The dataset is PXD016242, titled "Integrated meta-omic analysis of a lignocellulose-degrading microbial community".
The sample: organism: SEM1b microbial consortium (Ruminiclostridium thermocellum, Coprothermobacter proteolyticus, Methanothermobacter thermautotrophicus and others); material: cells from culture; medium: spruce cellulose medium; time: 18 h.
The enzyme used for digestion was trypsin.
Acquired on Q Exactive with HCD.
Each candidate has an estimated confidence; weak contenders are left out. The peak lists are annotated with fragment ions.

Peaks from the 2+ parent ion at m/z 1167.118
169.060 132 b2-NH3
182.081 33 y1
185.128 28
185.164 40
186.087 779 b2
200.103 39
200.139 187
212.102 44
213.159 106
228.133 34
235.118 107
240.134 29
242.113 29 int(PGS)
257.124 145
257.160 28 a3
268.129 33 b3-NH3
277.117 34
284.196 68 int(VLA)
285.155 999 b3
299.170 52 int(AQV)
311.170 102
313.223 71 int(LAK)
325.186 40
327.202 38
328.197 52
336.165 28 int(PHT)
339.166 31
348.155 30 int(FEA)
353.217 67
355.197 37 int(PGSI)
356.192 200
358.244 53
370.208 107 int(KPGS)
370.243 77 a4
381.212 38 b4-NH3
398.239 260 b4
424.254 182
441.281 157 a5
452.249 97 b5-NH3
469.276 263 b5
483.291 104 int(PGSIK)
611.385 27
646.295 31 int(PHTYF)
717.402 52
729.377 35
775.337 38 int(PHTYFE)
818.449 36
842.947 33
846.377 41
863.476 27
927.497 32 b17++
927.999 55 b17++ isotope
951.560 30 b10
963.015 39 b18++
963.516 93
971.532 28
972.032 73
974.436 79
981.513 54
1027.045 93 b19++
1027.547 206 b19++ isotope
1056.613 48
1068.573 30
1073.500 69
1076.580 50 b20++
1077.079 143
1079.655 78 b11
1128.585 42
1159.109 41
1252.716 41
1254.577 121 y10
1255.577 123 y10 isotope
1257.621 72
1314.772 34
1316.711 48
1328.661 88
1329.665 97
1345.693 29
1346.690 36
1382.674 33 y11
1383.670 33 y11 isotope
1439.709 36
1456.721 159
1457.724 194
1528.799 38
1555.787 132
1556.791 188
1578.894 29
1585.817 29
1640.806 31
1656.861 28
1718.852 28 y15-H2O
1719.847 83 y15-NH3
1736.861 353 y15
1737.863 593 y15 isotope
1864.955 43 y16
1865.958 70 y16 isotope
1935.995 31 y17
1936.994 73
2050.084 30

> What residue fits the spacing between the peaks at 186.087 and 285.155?
A residue mass of 99.068, that of valine (V), matches the observed gap of 99.068.

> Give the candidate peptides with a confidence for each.
GQVLAKPGSIKPHTYFEAQVY
Probability correct: 99%
Alternative assignments: none found

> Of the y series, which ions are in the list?
y1, y10, y11, y15, y16 and y17.

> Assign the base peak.
Identity of m/z 285.155: b3 - the first 3 residues (GQV), charge 1+.

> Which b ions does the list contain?
b2, b3, b4, b5, b10, b11, b17, b18, b19 and b20.